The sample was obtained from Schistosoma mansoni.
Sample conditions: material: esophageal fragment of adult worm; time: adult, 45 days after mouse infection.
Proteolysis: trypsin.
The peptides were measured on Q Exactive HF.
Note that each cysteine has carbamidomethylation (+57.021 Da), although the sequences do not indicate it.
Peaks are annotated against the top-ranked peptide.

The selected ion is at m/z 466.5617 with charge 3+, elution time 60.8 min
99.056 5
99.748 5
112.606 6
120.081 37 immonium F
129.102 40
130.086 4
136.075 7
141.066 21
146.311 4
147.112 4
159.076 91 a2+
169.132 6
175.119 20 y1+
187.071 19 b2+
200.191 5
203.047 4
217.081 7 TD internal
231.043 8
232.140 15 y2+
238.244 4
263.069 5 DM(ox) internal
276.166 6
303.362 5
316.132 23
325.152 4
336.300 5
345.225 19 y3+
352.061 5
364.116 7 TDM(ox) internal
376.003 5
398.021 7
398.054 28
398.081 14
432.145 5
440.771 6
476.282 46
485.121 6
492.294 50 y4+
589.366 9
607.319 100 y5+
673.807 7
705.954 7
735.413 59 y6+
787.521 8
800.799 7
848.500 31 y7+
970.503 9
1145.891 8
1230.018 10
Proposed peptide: DATDM(ox)LKDFLGR
Probability: 0.99
Not ruled out: -
Mods: oxidation on M5 | Calculated mass: 1396.6657 Da | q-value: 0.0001 | Protein's organism: Schistosoma mansoni | Observed mass: 1396.663 Da